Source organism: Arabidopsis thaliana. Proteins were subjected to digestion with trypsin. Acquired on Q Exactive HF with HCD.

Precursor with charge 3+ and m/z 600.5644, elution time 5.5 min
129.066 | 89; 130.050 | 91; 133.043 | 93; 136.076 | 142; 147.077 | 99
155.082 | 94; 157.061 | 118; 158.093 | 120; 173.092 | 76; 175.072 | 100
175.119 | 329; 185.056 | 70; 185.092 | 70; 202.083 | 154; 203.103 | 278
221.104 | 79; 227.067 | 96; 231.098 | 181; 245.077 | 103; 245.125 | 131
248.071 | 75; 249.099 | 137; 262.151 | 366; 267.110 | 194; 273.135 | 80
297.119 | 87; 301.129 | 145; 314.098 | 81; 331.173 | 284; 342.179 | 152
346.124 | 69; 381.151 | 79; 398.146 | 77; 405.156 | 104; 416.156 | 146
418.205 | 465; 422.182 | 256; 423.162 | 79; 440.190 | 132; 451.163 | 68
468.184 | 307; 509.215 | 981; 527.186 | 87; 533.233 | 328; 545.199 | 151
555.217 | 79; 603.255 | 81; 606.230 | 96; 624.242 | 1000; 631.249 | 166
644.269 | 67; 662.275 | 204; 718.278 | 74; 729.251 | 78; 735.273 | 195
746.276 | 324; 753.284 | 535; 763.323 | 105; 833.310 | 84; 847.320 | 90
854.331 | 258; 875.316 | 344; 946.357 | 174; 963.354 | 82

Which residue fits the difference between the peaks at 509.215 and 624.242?
The gap comes to 115.027. The residue that fits is aspartate (D), residue mass 115.027.

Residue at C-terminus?
That is arginine (R).

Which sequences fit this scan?
1. SNEHYDEATEDSC[Carbamidomethyl]SR (prob. 0.99)

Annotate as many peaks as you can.
  133.043 immonium C(cam)
  136.076 immonium Y
  155.082 int. AT-H2O
  158.093 y1-NH3+
  173.092 int. AT
  175.119 y1+
  185.056 b2-NH3+
  202.083 b2+
  203.103 int. TE-CO
  227.067 int. DE-H2O
  231.098 int. TE
  245.077 int. DE
  245.125 y2-NH3+
  248.071 int. SC[Carbamidomethyl]
  249.099 int. EH-H2O
  262.151 y2+
  267.110 int. EH
  273.135 int. HY-CO
  301.129 int. HY
  314.098 b3-NH3+
  346.124 int. TED
  381.151 int. NEH
  405.156 y3-NH3+
  416.156 int. HYD
  422.182 y3+
  440.190 a4+
  451.163 b4-NH3+
  468.184 b4+
  509.215 y4+
  545.199 int. EHYD
  603.255 a5+
  606.230 y5-H2O+
  624.242 y5+
  631.249 b5+
  718.278 a6+
  729.251 b6-NH3+
  746.276 b6+
  753.284 y6+
  847.320 a7+
  854.331 y7+
  875.316 b7+
  946.357 b8+